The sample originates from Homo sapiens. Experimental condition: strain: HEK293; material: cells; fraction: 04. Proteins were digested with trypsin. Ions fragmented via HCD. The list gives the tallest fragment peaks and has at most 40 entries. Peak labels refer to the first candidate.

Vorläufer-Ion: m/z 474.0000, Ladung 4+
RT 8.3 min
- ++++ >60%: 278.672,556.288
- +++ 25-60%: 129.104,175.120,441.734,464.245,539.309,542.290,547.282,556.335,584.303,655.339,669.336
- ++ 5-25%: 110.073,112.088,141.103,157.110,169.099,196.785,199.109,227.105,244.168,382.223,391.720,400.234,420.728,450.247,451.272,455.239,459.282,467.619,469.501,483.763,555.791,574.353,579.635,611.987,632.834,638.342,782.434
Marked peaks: 175.12: y_1, 459.28: y_4, 556.34: y_5, 278.67: y_5++, 782.43: y_7, 391.72: y_7++, 483.76: y_9++, 555.79: y_11++, 584.30: y_12++, 579.64: y_17+++, 157.11: b_2++, 420.73: b_8++, 464.25: b_9++, 556.29: b_11++, 669.34: b_13++, 539.31: y_5-NH3, 638.34: b_5-NH3, 455.24: b_9-H2O++, 547.28: b_11-H2O++, 469.50: precursor-H2O++++, 141.10: internal PA-CO, 169.10: internal PA, 199.11: internal PE-CO, 227.11: internal PE, 382.22: internal PAGR, 112.09: imm(R-NH3)
Top hit: RRVENAGGSPSPEPAGRR, probability 90%
Modified residues: none
Chemical formula: C76H129N31O26
Monoisotopic mass: 1891.9725 Da
Error: -0.8 ppm
Share of listed intensity explained: 75%
Bond coverage: 10 of 17
Protein's organism: Homo sapiens
Order not fixed by the main ion series: V3-A6, P10-S11, P12-E13, A15-R17